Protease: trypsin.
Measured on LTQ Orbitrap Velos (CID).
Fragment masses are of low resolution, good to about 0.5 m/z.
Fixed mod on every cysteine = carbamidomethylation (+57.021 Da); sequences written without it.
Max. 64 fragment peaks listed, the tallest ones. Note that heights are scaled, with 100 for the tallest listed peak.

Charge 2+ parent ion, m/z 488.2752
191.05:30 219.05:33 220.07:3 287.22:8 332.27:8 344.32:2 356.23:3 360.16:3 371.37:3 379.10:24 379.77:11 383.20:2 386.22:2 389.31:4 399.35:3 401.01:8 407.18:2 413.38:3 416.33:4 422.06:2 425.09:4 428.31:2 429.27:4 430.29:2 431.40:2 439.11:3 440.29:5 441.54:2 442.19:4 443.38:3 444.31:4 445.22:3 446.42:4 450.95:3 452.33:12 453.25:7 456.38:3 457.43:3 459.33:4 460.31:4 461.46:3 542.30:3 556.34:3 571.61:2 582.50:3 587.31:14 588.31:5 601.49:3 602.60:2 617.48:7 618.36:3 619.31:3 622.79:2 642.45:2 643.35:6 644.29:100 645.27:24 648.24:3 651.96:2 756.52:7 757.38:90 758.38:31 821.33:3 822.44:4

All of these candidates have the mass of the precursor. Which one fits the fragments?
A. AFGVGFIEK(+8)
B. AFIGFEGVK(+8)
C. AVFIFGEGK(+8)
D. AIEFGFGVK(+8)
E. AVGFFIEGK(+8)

Option: B; peptide: AFIGFEGVK(+8).

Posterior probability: 0.99
Identified fragments: 644.29 is y6+, 757.38 is y7+, 219.05 is b2+, 758.38 is y7+ isotope, 191.05 is a2+, 645.27 is y6+ isotope, 379.10 is y7++, 587.31 is y5+, 332.27 is b3+, 440.29 is y4+, 588.31 is y5+ isotope, 821.33 is b8+